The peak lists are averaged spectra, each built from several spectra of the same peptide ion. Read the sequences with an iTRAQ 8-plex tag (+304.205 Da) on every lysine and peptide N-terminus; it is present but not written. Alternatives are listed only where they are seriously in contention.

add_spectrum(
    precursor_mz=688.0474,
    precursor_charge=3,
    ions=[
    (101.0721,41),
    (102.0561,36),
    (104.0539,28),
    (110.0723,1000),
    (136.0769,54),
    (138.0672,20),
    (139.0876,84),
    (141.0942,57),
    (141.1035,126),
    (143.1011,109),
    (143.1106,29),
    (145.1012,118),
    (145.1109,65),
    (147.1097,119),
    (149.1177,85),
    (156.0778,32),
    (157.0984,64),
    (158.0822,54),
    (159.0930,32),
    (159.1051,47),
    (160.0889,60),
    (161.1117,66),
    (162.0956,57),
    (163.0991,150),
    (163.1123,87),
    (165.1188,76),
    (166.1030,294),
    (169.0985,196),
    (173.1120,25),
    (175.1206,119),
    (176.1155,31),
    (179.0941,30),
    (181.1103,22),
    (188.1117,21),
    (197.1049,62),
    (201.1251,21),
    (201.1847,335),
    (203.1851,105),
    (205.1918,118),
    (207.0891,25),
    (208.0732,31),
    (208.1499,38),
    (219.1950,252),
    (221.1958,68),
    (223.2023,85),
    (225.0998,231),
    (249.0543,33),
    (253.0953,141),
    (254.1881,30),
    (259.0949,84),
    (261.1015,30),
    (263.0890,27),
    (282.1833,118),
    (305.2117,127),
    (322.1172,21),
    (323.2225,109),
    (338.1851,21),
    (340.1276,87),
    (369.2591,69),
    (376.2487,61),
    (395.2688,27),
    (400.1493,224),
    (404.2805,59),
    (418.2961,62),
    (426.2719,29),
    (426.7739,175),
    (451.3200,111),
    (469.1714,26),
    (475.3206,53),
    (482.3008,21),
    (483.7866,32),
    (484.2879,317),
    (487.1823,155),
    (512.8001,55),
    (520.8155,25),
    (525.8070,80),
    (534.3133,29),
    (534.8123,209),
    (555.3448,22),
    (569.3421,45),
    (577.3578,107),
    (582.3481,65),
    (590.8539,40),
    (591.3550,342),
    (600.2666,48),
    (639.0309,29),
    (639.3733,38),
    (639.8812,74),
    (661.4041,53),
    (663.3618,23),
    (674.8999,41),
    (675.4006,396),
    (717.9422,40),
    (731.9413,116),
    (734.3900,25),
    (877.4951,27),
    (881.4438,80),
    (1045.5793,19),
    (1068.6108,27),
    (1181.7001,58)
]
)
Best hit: KDDTIPAIISHDE (0.99)
Monoisotopic mass: 2061.1204 Da
Bonds covered: 11 of 12
Protein match: Methionine aminopeptidase (map, P0AE18)
Residues the ladder does not order: D12-E13
Fragment annotation:
m/z 102.0561: E immonium
m/z 110.0723: H immonium
m/z 263.0890: y2
m/z 282.1833: int. IPA
m/z 305.2117: intact tag
m/z 322.1172: int. SHD-H2O
m/z 338.1851: int. ISH
m/z 340.1276: int. SHD
m/z 369.2591: b1^2+
m/z 395.2688: int. IPAI
m/z 400.1493: y3
m/z 426.7739: b2^2+
m/z 469.1714: y4-H2O
m/z 482.3008: int. PAIIS
m/z 484.2879: b3^2+
m/z 487.1823: y4
m/z 525.8070: b4-H2O^2+
m/z 534.8123: b4^2+
m/z 582.3481: b5-H2O^2+
m/z 591.3550: b5^2+
m/z 600.2666: y5
m/z 639.8812: b6^2+
m/z 675.4006: b7^2+
m/z 731.9413: b8^2+
m/z 881.4438: y8
m/z 1068.6108: b4
m/z 1181.7001: b5

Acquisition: Biological source: Escherichia coli. The method of fragmentation was HCD.